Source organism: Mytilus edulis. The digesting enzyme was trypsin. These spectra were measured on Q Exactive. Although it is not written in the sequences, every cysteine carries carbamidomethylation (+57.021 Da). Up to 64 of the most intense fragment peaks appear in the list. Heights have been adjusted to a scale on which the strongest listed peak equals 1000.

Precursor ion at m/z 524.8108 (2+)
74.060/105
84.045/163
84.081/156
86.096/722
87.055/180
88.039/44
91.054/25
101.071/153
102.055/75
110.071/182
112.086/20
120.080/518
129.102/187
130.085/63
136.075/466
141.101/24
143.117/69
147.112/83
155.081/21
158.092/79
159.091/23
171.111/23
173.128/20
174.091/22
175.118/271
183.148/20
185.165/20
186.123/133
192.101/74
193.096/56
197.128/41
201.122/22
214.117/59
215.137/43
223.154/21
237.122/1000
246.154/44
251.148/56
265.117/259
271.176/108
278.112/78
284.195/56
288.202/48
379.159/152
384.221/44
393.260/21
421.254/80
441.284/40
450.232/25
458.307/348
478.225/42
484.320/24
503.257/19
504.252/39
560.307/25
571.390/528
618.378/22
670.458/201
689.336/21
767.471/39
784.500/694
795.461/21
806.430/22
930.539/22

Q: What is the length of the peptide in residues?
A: Length: 9 residues.

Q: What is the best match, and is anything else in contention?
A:
- TYNVIGIIR 0.99

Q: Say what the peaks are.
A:
74.06 → a1
86.10 → imm L/I
87.06 → imm N
112.09 → imm R-17
136.08 → imm Y
143.12 → internal IG-28
158.09 → y1-17
171.11 → internal IG
175.12 → y1
186.12 → internal NV-28
214.12 → internal NV
237.12 → a2
265.12 → b2
271.18 → y2-17
278.11 → internal YN
284.20 → internal IGI
288.20 → y2
379.16 → b3
384.22 → internal NVIG
441.28 → y4-17
450.23 → a4
458.31 → y4
478.23 → b4
571.39 → y5
670.46 → y6
767.47 → y7-17
784.50 → y7
930.54 → y8-17